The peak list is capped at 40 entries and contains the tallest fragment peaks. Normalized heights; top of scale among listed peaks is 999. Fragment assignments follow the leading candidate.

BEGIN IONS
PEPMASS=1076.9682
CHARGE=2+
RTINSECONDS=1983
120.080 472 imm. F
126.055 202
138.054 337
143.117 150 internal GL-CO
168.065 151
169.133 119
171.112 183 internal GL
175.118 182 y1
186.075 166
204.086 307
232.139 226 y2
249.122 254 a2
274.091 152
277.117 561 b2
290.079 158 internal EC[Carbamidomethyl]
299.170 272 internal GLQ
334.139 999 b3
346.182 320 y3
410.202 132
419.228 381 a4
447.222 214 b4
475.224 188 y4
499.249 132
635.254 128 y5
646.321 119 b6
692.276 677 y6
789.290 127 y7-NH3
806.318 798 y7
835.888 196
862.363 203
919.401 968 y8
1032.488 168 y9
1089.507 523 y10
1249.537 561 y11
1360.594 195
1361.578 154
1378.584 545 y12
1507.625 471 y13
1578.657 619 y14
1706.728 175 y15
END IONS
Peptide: FEGLQAEEC[Carbamidomethyl]GILNGC[Carbamidomethyl]ENGR
Estimated probability: 99%
Molecular formula: C87H137N27O33S2
Calculated monoisotopic mass: 2151.9314 Da
Precursor error: -4.4 ppm
Share of listed intensity explained: 81%
Bonds covered: 17 of 18
Precursor neutral mass: 2151.922 Da
Order taken from the database: F1-E2

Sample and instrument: The biological material was derived from Homo sapiens. Sample conditions: material: urine; clinical group: healthy; extract: protein fraction (ultrafiltration retentate, digested); fraction: fraction 3-5; method: LC-MS/MS, Q Exactive. Fragmentation = HCD.